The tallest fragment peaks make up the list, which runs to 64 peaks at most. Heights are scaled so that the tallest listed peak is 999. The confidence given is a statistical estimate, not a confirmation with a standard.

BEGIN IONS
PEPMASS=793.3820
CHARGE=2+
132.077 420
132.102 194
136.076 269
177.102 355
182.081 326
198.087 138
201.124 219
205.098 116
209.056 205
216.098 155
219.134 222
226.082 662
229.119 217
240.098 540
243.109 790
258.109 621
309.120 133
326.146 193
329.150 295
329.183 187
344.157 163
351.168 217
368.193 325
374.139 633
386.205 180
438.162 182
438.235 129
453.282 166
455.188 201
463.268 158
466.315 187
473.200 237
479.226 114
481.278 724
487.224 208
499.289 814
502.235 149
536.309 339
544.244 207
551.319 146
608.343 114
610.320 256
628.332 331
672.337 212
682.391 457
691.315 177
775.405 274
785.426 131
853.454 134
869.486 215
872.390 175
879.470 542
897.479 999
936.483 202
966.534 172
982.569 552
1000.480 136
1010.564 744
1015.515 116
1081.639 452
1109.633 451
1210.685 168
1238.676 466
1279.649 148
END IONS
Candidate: NQTEIKPEM[+15.9949]IGFY, confident
Elemental formula: C71H108N16O23S | Theoretical neutral mass: 1584.7494 Da | Matched intensity: 20% | Bond coverage: 7 of 12 | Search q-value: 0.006 | Source protein: Small ribosomal subunit protein uS19 (rps-15, Q9XVP0) | Taxon: Caenorhabditis elegans | Measured neutral mass: 1584.749 Da
Peak labels:
mz,ion
136.076,Imm-Y
182.081,y1
226.082,b2-NH3
243.109,b2
326.146,b3-H2O
329.150,y2
344.157,b3
455.188,b4-H2O
473.200,b4
672.337,y11²⁺
872.390,y7
936.483,y8-CH4SO
1000.480,y8

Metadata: Organism(s): Caenorhabditis elegans. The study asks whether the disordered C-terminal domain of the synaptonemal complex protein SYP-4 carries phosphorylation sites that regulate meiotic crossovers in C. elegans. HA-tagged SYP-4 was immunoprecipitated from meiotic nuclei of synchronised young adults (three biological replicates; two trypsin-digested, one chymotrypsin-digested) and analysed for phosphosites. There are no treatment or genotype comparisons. Sample conditions: strain: syp-4::ha(ie29); gfp::cosa-1(meIs8); genotype: HA-tagged SYP-4, GFP-tagged COSA-1; material: meiotic nuclei from germline; time: young adult (48 hours after L1); medium: peptone-enriched nematode growth medium with E. coli OP50; treatment: bait: anti-HA antibody (SYP-4::HA); extract: anti-HA immunoprecipitation, in-gel digestion. The peptides result from digestion with chymotrypsin.